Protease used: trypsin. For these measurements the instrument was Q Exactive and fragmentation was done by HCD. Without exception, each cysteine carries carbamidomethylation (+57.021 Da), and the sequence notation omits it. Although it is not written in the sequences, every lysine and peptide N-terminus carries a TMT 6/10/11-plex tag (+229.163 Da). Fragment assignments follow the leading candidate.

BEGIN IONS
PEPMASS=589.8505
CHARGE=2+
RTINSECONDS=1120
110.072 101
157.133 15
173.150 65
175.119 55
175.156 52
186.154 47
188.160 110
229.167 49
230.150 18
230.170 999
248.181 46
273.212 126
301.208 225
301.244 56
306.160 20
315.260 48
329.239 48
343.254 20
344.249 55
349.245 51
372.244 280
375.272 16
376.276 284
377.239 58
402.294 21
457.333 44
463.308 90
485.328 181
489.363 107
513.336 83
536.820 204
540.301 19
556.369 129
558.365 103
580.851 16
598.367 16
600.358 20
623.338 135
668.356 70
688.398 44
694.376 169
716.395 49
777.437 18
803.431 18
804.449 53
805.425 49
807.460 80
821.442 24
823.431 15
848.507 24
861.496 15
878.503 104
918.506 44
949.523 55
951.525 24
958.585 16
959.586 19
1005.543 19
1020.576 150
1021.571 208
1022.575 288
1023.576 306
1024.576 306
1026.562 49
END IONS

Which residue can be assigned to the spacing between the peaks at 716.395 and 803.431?
Delta = 87.036; match: serine (S) (residue mass 87.032).

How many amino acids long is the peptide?
Its length is 7 residues.

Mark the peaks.
* 230.17 = tag ion
* 273.21 = a1
* 301.21 = b1
* 344.25 = a2
* 372.24 = b2
* 376.28 = y1
* 457.33 = a3
* 463.31 = y2
* 485.33 = b3
* 556.37 = b4
* 580.85 = p-H2O 2+
* 623.34 = y3
* 688.40 = a5
* 694.38 = y4
* 716.40 = b5
* 803.43 = b6
* 807.46 = y5
* 878.50 = y6

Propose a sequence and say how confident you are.
AALACSK
Probability: 99%

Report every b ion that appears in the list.
b1, b2, b3, b4, b5 and b6.